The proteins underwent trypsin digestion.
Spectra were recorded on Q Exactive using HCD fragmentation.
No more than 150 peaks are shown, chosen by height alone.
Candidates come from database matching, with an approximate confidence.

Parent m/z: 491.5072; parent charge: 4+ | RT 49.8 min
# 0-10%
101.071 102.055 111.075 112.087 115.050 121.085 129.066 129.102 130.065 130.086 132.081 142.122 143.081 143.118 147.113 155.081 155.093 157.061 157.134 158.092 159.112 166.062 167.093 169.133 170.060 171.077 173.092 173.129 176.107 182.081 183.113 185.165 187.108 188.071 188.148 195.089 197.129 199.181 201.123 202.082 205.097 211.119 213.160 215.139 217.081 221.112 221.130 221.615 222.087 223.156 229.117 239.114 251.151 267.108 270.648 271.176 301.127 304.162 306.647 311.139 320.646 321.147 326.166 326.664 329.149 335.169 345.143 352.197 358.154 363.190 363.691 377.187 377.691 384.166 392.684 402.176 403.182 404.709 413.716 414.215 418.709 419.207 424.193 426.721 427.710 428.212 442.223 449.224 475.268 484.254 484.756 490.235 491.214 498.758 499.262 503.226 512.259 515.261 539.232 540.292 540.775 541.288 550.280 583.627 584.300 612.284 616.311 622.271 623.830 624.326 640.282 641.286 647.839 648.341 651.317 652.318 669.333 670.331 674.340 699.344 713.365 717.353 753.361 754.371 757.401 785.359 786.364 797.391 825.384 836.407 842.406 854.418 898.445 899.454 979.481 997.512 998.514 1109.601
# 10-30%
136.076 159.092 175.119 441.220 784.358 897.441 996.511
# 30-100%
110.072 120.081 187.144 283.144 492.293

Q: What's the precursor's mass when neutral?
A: The m/z less the proton mass (1.00728), all multiplied by 4, is 1962.000 Da.

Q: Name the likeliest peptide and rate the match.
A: TLTHYTHIVLDEVHER (99%)

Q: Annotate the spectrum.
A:
102.055	imm(E)
110.072	imm(H)
111.075	imm(H) M+1
112.087	imm(R-17)
136.076	imm(Y)
158.092	y1-17
175.119	y1
185.165	internal IV-28
187.144	a2
188.148	a2 M+1
197.129	b2-18
201.123	internal LD-28
211.119	internal TH-28
213.160	internal IV
215.139	b2
221.112	y3(2+)
221.615	y3(2+) M+1
223.156	internal HI-28
229.117	internal LD
239.114	internal TH
251.151	internal HI
267.108	internal HE
270.648	y4(2+)
301.127	internal HY
304.162	y2
326.166	y5-18(2+)
335.169	y5(2+)
352.197	internal LTH
384.166	y6-17(2+)
392.684	y6(2+)
402.176	internal THY
403.182	internal THY M+1
418.709	b7-18(2+)
419.207	b7-18(2+) M+1
424.193	y3-17
427.710	b7(2+)
428.212	b7(2+) M+1
441.220	y3
442.223	y3 M+1
449.224	y7(2+)
484.254	b8(2+)
484.756	b8(2+) M+1
498.758	y8(2+)
499.262	y8(2+) M+1
503.226	internal THYT
515.261	internal LTHY
539.232	internal HYTH
540.292	y4
583.627	y14(3+)
616.311	b5
623.830	y10(2+)
624.326	y10(2+) M+1
647.839	b11(2+)
648.341	b11(2+) M+1
651.317	y5-18
669.333	y5
670.331	y5 M+1
699.344	b6-18
717.353	b6
784.358	y6
785.359	y6 M+1
786.364	y6 M+2
836.407	b7-18
854.418	b7
897.441	y7
898.445	y7 M+1
899.454	y7 M+2
979.481	y8-17
996.511	y8
997.512	y8 M+1
998.514	y8 M+2
1109.601	y9

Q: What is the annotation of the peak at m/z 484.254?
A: The peak at m/z 484.254 is b8(2+): the first 8 residues (TLTHYTHI), charge 2+.